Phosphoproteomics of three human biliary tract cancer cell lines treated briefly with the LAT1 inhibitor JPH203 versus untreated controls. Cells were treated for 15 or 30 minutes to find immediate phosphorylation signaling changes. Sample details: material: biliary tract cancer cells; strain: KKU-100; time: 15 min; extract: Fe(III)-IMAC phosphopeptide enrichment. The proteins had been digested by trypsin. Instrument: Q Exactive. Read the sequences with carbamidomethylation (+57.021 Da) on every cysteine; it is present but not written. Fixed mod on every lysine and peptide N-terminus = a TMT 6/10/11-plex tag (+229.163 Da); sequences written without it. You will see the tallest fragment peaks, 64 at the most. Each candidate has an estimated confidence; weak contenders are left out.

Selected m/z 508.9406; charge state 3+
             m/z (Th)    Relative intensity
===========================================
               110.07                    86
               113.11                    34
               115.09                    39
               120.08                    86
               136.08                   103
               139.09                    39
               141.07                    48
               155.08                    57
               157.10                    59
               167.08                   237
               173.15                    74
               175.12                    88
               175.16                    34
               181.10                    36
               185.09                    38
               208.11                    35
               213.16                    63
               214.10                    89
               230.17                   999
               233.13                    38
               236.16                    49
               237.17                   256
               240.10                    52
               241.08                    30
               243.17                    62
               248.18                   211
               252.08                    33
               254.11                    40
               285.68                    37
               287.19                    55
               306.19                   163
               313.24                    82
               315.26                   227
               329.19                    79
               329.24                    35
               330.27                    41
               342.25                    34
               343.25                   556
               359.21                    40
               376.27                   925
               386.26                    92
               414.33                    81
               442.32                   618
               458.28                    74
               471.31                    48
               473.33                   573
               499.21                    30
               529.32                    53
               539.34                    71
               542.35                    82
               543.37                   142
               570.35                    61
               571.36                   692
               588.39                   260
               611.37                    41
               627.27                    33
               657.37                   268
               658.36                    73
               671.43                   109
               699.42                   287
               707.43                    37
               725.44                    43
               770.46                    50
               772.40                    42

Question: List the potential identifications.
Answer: VEAENIS(+79.97)PK [99%]

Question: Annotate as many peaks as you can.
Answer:
230.17	whole tag
237.17	y_2 2+
329.24	b_1
376.27	y_1
458.28	b_2
473.33	y_2
529.32	b_3
542.35	y_3-H3PO4
658.36	b_4
772.40	b_5

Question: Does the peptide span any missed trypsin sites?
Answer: None present.